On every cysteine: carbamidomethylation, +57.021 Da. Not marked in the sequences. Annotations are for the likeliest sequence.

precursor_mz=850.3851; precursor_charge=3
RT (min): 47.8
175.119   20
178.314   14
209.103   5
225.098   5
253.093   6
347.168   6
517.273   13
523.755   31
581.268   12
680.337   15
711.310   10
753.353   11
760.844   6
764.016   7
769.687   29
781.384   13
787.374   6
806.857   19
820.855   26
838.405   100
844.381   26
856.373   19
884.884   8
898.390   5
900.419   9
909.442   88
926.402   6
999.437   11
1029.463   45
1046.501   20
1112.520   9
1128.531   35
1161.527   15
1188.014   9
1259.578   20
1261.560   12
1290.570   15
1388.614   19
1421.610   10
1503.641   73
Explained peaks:
m/z 175.12: y1
m/z 347.17: y3
m/z 517.27: y5
m/z 680.34: y6
m/z 781.38: y7
m/z 838.41: y8
m/z 909.44: y9
m/z 1046.50: y10
m/z 523.76: y10 2+
m/z 1161.53: y11
m/z 581.27: y11 2+
m/z 1290.57: y12
m/z 1421.61: y13
m/z 711.31: y13 2+
m/z 760.84: y14 2+
m/z 769.69: y20 3+
m/z 753.35: b6
m/z 900.42: b7
m/z 1029.46: b8
m/z 1128.53: b9
m/z 1259.58: b10
m/z 1388.61: b11
m/z 1503.64: b12
m/z 820.86: b13 2+
m/z 856.37: b14 2+
m/z 884.88: b15 2+
m/z 1188.01: b21 2+
m/z 926.40: b16-H2O 2+
m/z 844.38: p-H2O 3+
m/z 209.10: int HA
m/z 225.10: int DH-CO
m/z 253.09: int DH
m/z 787.37: int PRQEFE
First choice: [Acetyl]-AEPRQEFEVMEDHAGTYGLGDR
Assignment confidence: 0.99
Formula: C108H161N31O39S
Calculated monoisotopic mass: 2548.1289 Da
Precursor mass error: +1.8 ppm
Explained intensity: 90%
Cleavages seen: 15 of 21
Observed mass: 2548.133 Da

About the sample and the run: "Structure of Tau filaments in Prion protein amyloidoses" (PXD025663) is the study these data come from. Species: Homo sapiens. Recorded for this sample: material: frontal cortex; clinical group: Alzheimer disease; extract: sarkosyl-insoluble Tau fraction. The digesting enzyme was trypsin. The spectra come from Orbitrap Fusion Lumos, and fragmentation was by HCD.